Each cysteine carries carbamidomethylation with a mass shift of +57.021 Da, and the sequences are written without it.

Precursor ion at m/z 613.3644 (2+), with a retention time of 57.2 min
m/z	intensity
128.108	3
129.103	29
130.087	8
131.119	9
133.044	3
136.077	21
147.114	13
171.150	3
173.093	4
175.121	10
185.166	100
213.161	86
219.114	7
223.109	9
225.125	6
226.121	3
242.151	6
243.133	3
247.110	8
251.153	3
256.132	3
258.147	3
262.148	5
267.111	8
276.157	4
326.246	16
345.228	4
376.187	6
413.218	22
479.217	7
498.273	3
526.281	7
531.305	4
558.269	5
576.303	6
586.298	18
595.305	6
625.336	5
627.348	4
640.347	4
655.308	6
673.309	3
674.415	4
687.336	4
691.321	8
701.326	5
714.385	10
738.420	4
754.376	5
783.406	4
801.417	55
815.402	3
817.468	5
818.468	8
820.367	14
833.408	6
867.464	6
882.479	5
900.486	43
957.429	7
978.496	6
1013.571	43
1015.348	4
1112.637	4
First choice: IVIVSSTLHEK
Chance of being right: 99%
PTMs: none
Formula: C55H96N14O17
Error: +5.3 ppm
Explained intensity: 63%
Bonds covered: 9 of 10
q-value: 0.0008
From protein: Restnol dehydrogenase (A0A8R1WI85)
Protein's organism: Bombyx mori
Order taken from the database: T7-L8
Ion assignments:
129.103,y1-H2O+
130.087,y1-NH3+
147.114,y1+
185.166,a2+
213.161,b2+
251.153,int. LH
258.147,y2-H2O+
267.111,int. HE
276.157,y2+
326.246,b3+
413.218,y3+
531.305,b10-H2O++
627.348,y5+
714.385,y6+
783.406,y7-H2O+
801.417,y7+
882.479,y8-H2O+
900.486,y8+
1013.571,y9+
1112.637,y10+

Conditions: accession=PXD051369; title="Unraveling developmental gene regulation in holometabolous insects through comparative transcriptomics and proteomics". Sample origin: Bombyx mori. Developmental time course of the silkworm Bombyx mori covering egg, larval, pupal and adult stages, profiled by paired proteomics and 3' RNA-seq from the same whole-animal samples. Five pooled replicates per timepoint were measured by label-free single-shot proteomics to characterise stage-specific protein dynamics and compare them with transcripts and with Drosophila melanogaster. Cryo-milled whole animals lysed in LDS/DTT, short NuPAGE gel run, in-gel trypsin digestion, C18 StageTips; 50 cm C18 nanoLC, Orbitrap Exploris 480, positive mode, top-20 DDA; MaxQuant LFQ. Recorded for this sample: material: whole animal; time: egg, freshly laid (white); stage: egg. Enzymatic digestion was performed using trypsin. Instrument: Orbitrap Exploris 480 (fragmentation by HCD).